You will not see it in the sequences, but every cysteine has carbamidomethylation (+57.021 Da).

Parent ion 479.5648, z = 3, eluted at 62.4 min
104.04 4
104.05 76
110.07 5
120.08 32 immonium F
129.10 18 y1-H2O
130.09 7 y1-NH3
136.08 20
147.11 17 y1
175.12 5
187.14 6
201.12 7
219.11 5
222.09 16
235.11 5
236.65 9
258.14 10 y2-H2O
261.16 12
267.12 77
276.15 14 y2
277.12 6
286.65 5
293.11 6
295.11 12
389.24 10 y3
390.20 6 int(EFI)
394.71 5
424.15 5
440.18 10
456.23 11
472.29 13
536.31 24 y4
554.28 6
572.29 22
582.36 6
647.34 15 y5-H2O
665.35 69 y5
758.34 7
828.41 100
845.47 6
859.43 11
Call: SAEPNGNTEFIEK as its M+1 isotope
Probability: 90%
Mods: none | Chemical formula: C61H94N16O24 | Theoretical neutral mass: 1434.6627 Da | Intensity explained: 32% | Observed mass: 1435.673 Da (M+1 peak) | Order not fixed by the main ion series: S1-T8

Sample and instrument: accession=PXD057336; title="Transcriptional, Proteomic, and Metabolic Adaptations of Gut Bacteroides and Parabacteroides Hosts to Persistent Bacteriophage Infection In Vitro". Protein cleavage by trypsin. These are HCD spectra acquired on Orbitrap Exploris 480.